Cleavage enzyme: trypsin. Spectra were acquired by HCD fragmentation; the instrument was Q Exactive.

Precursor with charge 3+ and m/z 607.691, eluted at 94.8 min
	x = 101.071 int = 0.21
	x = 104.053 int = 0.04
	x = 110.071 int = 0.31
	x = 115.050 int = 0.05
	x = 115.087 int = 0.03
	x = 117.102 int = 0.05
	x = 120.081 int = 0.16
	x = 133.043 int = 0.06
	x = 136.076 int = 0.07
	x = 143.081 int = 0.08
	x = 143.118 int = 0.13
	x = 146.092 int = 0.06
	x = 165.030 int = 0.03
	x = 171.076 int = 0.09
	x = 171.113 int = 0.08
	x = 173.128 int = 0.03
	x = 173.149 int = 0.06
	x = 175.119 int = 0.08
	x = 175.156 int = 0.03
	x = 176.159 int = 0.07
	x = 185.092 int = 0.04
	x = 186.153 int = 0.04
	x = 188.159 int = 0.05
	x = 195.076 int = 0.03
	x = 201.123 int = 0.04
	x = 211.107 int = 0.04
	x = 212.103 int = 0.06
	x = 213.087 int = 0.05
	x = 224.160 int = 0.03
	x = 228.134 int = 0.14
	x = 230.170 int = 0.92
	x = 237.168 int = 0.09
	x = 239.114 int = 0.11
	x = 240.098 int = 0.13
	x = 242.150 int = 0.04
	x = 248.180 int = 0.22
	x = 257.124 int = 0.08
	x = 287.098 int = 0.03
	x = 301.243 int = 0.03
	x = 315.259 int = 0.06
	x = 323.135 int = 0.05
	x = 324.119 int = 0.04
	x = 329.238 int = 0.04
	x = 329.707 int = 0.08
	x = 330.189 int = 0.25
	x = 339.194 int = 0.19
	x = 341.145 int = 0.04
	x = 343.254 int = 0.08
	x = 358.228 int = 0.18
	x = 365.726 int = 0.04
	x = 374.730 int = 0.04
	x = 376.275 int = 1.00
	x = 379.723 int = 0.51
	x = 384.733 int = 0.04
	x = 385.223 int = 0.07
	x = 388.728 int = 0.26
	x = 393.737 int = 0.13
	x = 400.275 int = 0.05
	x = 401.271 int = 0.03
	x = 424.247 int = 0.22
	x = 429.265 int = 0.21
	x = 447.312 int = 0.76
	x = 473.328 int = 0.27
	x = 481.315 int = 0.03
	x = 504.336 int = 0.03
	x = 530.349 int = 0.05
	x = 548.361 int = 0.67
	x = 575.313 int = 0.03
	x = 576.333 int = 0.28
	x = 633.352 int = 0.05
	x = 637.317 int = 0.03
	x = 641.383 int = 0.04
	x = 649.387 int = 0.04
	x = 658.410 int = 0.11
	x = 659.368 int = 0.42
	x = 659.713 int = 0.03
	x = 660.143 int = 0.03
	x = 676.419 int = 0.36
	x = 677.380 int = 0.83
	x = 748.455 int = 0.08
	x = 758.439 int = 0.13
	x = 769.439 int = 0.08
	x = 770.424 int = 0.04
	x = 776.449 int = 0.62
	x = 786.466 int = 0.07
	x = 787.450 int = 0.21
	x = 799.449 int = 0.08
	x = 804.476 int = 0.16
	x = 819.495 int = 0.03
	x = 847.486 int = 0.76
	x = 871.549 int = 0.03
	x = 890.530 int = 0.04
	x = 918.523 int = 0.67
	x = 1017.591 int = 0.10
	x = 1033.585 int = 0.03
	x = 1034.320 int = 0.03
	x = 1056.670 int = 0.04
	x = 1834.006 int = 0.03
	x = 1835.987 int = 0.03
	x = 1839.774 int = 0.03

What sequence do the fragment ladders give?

The precursor's neutral mass is 1820.051 Da, given m/z 607.691 and charge 3+.

The y series is read from the C-terminus and starts from water plus a proton (19.018):
y1 376.275: +357.257 = K(+229.16)
y2 447.312: +71.037 = A
y3 548.361: +101.049 = T
y4 676.419: +128.058 = Q
y5 804.476: +128.057 = Q
MH+ exceeds the last y ion by 1016.58, corresponding to a stretch that the mass alone does not identify

Reading the b ions from the N-terminus, with a proton (1.007) as the start:
b1 358.228: +357.221 = Q with the terminal +229.16
b2 429.265: +71.037 = A
b3 576.333: +147.068 = F
b4 677.380: +101.047 = T
b5 776.449: +99.069 = V
b6 847.486: +71.037 = A
b7 918.523: +71.037 = A
b8 1017.591: +99.068 = V

Match: (tmt)-QAFTVAAVQQTAK(tmt), calculated mass 1820.056 Da.

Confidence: 0.99
Interpreted peaks: {"Q immonium": 101.071, "int(AA-CO)": 115.087, "F immonium": 120.081, "int(AA)": 143.081, "int(VA-CO)": 143.118, "int(VA)": 171.113, "int(TV-CO)": 173.128, "int(TV)": 201.123, "y2(2+)": 224.160, "int(VQ)": 228.134, "intact tag": 230.170, "int(VAA)": 242.150, "int(QQ)": 257.124, "y4-H2O(2+)": 329.707, "b1": 358.228, "y1": 376.275, "y5-H2O(2+)": 393.737, "a2": 401.271, "b2": 429.265, "y2": 447.312, "y3-H2O": 530.349, "y3": 548.361, "b3": 576.333, "a4": 649.387, "y4-H2O": 658.410, "b4-H2O": 659.368, "y4": 676.419, "b4": 677.380, "a5": 748.455, "b5-H2O": 758.439, "b5": 776.449, "y5-H2O": 786.466, "y5-NH3": 787.450, "y5": 804.476, "a6": 819.495, "b6": 847.486, "a7": 890.530, "b7": 918.523, "b8": 1017.591}